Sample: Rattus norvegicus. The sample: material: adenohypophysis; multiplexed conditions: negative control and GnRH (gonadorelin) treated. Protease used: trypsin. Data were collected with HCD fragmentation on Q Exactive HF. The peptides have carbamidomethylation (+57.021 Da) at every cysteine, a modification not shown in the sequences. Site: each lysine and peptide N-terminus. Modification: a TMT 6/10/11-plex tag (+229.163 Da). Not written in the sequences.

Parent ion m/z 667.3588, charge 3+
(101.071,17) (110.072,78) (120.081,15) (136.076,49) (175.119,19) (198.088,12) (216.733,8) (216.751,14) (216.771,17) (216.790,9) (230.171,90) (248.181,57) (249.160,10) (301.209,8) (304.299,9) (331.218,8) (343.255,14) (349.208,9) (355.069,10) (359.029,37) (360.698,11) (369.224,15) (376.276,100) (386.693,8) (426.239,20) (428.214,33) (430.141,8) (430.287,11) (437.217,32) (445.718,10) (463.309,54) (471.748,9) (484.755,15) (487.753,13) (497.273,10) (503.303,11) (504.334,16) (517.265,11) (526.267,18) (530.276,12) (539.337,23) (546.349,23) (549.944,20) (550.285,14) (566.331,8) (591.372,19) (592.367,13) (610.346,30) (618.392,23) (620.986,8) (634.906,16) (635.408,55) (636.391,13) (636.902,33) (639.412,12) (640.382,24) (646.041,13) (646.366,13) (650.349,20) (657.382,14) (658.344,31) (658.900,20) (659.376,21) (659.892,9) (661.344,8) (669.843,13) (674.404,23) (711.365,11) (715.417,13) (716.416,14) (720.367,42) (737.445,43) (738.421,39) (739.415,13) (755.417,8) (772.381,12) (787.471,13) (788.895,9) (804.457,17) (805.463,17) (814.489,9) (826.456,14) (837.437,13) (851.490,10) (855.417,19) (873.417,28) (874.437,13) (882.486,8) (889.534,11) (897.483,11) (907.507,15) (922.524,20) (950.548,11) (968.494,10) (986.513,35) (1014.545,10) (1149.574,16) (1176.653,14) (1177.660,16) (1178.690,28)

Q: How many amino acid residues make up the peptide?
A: A total of 13 residues.

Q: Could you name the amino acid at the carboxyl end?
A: Lysine, written K.

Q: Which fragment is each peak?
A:
* 376.28 = y1 +K
* 463.31 = y2 +S
* 610.35 = y3 +M(+15.99)
* 851.49 = y5 +LQ
* 426.24 = y5^2
* 1014.55 = y6 +Y
* 530.28 = b3 +DNA
* 658.34 = b4 +Q
* 772.38 = b5 +N
* 873.42 = b6 +T
* 986.51 = b7 +L
* 1149.57 = b8 +Y
* 546.35 = y3-CH4SO
* 674.40 = y4-CH4SO
* 360.70 = y4-H2O^2
* 950.55 = y6-CH4SO
* 855.42 = b6-H2O
* 968.49 = b7-H2O
* 661.34 = prec-H2O^3
* 101.07 = immonium Q
* 136.08 = immonium Y
* 230.17 = cleaved tag

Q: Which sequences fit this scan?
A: DNAQNTLYLQM(+15.99)SK 99%

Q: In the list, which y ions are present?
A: y1, y2, y3, y5 and y6.